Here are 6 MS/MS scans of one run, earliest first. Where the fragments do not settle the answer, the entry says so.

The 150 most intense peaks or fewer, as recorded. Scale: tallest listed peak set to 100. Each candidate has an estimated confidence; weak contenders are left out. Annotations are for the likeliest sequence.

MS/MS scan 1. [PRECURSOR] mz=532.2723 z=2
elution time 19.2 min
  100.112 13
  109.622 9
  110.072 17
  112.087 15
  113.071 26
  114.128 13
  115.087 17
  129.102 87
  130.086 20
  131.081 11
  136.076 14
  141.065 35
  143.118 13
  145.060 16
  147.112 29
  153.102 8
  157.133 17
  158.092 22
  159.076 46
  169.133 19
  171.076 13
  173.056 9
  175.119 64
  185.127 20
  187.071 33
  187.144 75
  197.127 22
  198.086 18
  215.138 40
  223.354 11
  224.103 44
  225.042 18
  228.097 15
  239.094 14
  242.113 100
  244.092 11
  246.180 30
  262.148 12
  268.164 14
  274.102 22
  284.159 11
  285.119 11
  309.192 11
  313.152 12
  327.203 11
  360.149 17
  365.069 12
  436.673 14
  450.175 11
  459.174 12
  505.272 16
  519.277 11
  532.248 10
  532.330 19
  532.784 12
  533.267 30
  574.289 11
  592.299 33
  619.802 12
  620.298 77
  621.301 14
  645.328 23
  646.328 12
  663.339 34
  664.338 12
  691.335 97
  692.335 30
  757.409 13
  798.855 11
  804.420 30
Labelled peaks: 175.119 is y_1; 262.148 is y_2; 505.272 is y_5; 620.298 is y_6; 691.335 is y_7; 804.420 is y_8; 159.076 is b_2; 158.092 is y_1-NH3; 141.065 is b_2-H2O; 242.113 is b_3-H2O; 131.081 is a_2; 244.092 is int(AS[Formyl]G); 112.087 is R-NH3 immonium; 621.301 is y_6 isotope; 692.335 is y_7 isotope
Sequence: ASTLAS[Formyl]GVSSR (fairly high, 85%)
Precursor error: -0.5 ppm; Order not shown by the fragments: A1-S2, G7-S9

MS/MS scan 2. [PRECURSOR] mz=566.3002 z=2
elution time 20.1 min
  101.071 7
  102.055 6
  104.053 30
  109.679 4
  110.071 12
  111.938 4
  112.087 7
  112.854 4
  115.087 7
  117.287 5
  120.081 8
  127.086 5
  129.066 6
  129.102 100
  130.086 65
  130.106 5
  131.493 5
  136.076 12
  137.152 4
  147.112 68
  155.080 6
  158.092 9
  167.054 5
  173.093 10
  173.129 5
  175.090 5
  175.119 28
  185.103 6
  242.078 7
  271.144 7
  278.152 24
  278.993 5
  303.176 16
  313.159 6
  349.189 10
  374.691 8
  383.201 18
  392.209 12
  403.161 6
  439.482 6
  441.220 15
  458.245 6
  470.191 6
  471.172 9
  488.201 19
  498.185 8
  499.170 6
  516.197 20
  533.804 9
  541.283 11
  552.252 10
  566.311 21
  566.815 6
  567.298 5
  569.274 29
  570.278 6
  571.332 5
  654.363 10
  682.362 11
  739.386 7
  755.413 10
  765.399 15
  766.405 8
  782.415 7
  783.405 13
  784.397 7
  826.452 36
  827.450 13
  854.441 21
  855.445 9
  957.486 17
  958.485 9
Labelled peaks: 147.112 is y_1; 278.152 is y_2; 349.189 is y_3; 185.103 is b_1; 313.159 is b_2; 441.220 is b_3; 569.274 is b_4; 682.362 is b_5; 783.405 is b_6; 392.209 is b_6^2; 854.441 is b_7; 129.102 is y_1-H2O; 130.086 is y_1-NH3; 552.252 is b_4-NH3; 765.399 is b_6-H2O; 383.201 is b_6-H2O^2; 541.283 is a_4; 654.363 is a_5; 755.413 is a_6; 826.452 is a_7; 155.080 is int(TA-H2O); 173.093 is int(TA); 101.071 is Q immonium; 104.053 is M immonium; 112.087 is R-NH3 immonium; 130.106 is y_1-H2O isotope; 570.278 is b_4 isotope; 766.405 is b_6-H2O isotope; 827.450 is a_7 isotope; 855.445 is b_7 isotope
Sequence: [Formyl]-RQQQLTAMK (fairly high, 85%)
Precursor error: -0.7 ppm; Order not shown by the fragments: none

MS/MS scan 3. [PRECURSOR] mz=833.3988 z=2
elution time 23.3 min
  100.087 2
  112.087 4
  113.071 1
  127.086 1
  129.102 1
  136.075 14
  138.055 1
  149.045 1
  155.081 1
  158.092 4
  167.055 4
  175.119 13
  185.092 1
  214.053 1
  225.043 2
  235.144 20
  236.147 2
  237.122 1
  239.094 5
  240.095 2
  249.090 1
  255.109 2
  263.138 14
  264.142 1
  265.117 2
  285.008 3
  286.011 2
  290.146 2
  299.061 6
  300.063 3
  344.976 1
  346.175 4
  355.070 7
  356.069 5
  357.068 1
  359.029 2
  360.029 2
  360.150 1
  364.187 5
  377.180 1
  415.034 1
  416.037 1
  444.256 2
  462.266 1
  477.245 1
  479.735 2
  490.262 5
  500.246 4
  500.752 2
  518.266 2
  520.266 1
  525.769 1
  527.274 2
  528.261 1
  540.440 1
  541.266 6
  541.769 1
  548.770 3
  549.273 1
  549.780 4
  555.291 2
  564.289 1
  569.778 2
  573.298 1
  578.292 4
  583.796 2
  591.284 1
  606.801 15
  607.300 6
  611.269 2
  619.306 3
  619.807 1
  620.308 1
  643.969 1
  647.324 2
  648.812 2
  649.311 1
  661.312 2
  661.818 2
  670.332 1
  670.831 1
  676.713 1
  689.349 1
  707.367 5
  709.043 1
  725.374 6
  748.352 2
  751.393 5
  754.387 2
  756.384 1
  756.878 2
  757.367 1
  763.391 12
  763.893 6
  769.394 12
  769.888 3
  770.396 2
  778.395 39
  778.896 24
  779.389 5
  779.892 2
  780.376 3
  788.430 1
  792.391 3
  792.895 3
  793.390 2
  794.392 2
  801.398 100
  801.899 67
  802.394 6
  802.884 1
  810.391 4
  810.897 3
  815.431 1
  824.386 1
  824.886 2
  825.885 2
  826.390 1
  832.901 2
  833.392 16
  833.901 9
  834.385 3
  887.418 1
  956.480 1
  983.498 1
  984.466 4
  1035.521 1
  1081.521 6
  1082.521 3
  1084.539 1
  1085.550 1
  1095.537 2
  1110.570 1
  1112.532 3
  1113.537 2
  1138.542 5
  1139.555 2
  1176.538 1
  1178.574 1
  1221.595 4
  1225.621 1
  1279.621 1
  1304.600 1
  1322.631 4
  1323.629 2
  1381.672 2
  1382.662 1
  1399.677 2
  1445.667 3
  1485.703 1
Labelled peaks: 175.119 is y_1; 290.146 is y_2; 377.180 is y_3; 490.262 is y_4; 619.306 is y_5; 748.352 is y_6; 549.780 is y_9^2; 578.292 is y_10^2; 263.138 is b_2; 364.187 is b_3; 1176.538 is b_10; 158.092 is y_1-NH3; 360.150 is y_3-NH3; 887.418 is y_7-NH3; 983.498 is y_8-H2O; 984.466 is y_8-NH3; 1081.521 is y_9-NH3; 541.266 is y_9-NH3^2; 1138.542 is y_10-NH3; 569.778 is y_10-NH3^2; 346.175 is b_3-H2O; 1112.532 is b_10-CH4SO; 1225.621 is b_11-CH4SO; 235.144 is a_2; 801.398 is prec-CH4SO^2; 824.386 is prec-H2O^2; 824.886 is prec-NH3^2; 112.087 is R-NH3 immonium; 136.075 is Y immonium; 236.147 is a_2 isotope; 264.142 is b_2 isotope; 541.769 is y_9-NH3^2 isotope; 620.308 is y_5 isotope; 801.899 is prec-CH4SO^2 isotope; 802.394 is prec-CH4SO^2 2nd isotope; 1082.521 is y_9-NH3 isotope; 1113.537 is b_10-CH4SO isotope; 1139.555 is y_10-NH3 isotope
Sequence: VYTM[Oxidation]GPPREELSS[Formyl]R (medium, 80%) or VYTM[Oxidation]GPPREELS[Formyl]SR (very low, 5%)
The peaks do not settle the modification site.

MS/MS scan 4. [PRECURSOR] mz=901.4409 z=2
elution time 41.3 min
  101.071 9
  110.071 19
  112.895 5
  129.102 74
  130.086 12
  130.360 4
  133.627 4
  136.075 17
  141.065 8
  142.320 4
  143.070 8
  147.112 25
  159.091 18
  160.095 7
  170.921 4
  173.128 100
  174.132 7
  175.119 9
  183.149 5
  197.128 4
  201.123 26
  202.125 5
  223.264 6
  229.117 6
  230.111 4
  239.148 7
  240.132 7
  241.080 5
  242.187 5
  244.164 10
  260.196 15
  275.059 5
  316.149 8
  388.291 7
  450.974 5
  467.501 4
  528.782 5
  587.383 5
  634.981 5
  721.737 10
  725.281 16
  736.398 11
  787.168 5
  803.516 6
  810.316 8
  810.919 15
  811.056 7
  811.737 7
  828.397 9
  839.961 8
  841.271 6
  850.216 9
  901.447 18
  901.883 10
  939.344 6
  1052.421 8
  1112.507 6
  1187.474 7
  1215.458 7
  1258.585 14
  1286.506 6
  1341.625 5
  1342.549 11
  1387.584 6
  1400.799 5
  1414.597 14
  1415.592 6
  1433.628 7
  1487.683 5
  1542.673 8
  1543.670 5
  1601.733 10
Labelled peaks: 147.112 is y_1; 260.196 is y_2; 388.291 is y_3; 587.383 is y_5; 1601.733 is y_13; 201.123 is b_2; 316.149 is b_3; 810.316 is b_7; 939.344 is b_8; 1052.421 is b_9; 1414.597 is b_12; 1542.673 is b_13; 828.397 is b_14^2; 129.102 is y_1-H2O; 130.086 is y_1-NH3; 242.187 is y_2-H2O; 173.128 is a_2; 901.447 is prec^2; 101.071 is Q immonium; 136.075 is Y immonium; 174.132 is a_2 isotope; 202.125 is b_2 isotope; 1415.592 is b_12 isotope; 1543.670 is b_13 isotope
Sequence: SIDDLEDELYAQKLK with a sodium ion in place of a proton (+21.982 Da); the site is not settled (fairly high, 90%)

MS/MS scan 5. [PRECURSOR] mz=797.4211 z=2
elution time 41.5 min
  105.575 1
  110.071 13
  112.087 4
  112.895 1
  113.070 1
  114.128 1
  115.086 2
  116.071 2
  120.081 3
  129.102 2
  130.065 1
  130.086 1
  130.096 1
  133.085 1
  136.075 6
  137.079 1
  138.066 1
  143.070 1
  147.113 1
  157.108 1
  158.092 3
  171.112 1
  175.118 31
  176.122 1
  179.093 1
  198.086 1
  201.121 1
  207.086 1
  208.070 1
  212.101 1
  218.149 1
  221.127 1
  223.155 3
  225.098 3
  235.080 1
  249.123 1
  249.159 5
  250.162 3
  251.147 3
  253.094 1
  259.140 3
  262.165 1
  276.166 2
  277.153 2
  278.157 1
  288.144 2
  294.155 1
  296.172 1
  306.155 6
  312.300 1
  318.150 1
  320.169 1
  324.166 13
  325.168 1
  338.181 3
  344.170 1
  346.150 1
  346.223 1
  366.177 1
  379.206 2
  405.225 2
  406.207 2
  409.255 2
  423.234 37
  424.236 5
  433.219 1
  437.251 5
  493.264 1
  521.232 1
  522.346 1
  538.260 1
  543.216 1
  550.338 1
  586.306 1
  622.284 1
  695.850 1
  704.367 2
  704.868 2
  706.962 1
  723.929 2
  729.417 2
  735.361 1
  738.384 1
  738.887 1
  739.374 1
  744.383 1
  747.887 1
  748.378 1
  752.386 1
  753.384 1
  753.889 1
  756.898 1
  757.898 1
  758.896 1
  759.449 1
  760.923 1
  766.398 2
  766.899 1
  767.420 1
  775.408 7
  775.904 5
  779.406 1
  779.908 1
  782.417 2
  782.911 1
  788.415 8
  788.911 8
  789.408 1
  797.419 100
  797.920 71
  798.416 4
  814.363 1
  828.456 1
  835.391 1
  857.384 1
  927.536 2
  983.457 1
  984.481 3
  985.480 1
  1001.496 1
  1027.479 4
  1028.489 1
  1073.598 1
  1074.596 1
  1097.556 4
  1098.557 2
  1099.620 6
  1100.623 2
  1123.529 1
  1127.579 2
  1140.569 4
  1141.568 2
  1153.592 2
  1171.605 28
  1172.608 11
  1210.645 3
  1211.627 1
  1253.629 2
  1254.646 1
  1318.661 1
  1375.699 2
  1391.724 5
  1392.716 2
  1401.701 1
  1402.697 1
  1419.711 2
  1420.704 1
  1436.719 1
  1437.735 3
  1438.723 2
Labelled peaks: no ion series assigned
Sequence: unassigned

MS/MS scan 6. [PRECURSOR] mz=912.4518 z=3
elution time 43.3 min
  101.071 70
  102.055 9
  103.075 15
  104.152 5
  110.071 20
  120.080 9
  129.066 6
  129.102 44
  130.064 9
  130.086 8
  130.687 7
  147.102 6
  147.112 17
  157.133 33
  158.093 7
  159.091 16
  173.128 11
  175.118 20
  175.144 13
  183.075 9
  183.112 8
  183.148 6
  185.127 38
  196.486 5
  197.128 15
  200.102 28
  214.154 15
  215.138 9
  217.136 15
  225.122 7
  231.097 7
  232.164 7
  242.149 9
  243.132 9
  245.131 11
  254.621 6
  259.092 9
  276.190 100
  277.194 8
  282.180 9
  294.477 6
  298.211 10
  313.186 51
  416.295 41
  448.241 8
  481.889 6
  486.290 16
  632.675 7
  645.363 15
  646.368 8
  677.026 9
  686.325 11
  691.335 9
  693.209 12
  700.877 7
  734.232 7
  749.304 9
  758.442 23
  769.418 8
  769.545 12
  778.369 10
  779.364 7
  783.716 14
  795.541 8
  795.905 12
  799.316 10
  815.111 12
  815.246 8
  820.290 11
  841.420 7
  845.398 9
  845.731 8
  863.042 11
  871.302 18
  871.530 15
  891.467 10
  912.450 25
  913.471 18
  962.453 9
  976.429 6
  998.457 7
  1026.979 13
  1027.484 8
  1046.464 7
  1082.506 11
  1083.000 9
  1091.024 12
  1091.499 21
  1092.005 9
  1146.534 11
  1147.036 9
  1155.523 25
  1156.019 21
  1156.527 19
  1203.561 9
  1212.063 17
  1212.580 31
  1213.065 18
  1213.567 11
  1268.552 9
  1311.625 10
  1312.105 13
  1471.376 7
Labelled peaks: 147.112 is y_1; 416.295 is y_3; 645.363 is y_5; 758.442 is y_6; 871.530 is y_7; 700.877 is y_12^2; 1091.024 is y_18^2; 1155.523 is y_19^2; 1212.063 is y_20^2; 1311.625 is y_22^2; 185.127 is b_2; 313.186 is b_3; 129.102 is y_1-H2O; 130.086 is y_1-NH3; 1082.506 is y_18-NH3^2; 1146.534 is y_19-H2O^2; 1203.561 is y_20-NH3^2; 157.133 is a_2; 912.450 is prec^3; 101.071 is Q immonium; 102.055 is E immonium; 646.368 is y_5 isotope; 1083.000 is y_18-NH3^2 isotope; 1147.036 is y_19-H2O^2 isotope; 1156.019 is y_19^2 isotope; 1156.527 is y_19^2 2nd isotope
Sequence: IAQLEEELEEEQGNTELINDRLK and a sodium ion in place of a proton (+21.982 Da), position not fixed by the fragments (fairly high, 90%)

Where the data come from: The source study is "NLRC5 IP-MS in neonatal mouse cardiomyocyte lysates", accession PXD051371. The sample under study is from Mus musculus. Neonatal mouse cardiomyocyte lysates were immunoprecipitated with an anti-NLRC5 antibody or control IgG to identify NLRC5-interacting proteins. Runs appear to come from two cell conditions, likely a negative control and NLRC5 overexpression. Enzyme used for proteolysis: trypsin. How were the spectra acquired? On Q Exactive HF, using HCD.